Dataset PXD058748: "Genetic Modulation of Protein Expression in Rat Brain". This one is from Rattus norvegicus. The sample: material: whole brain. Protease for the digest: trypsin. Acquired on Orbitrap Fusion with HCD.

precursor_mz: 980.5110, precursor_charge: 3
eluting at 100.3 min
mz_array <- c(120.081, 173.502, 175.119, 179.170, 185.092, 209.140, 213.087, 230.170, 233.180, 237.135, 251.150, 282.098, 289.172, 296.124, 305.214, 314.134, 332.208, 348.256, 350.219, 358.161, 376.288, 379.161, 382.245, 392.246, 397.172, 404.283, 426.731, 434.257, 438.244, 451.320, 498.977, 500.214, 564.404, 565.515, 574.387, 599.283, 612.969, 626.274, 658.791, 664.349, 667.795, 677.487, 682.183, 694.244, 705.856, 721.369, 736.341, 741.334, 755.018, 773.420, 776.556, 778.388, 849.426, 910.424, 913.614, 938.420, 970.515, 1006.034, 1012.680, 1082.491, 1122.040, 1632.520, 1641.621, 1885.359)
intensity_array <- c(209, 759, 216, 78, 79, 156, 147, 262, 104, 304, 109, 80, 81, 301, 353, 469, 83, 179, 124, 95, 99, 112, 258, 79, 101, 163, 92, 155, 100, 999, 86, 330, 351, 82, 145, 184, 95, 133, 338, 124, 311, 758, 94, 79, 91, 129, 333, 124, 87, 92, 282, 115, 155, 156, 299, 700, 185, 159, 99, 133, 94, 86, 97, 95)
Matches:
1. [TMTpro]-ETEGGC[Carbamidomethyl]PDTTFIEDAVHVLLK[TMTpro], probability 99%
Chemical formula: C117[13C]14H209N27[15N]4O42S
Mass error: -4.5 ppm
From protein: Ankyrin repeat and IBR domain-containing protein 1 (Ankib1, D4A731)
Location: 636-656
Taxon: Rattus norvegicus
Observed mass: 2938.511 Da
Residues the ladder does not order: T2-E3, P7-A15
Explained peaks: 120.081 [immonium F]; 296.124 [internal-PDT-H2O]; 305.214 [whole tag]; 314.134 [internal-PDT]; 350.219 [internal-HVL]; 358.161 [internal-IED]; 434.257 [b1]; 451.320 [y1]; 564.404 [y2]; 664.349 [b3]; 677.487 [y3]; 721.369 [b4]; 776.556 [y4]; 778.388 [b5]; 910.424 [a6]; 913.614 [y5]; 938.420 [b6]; 1012.680 [y6]; 1082.491 [b17(2+)]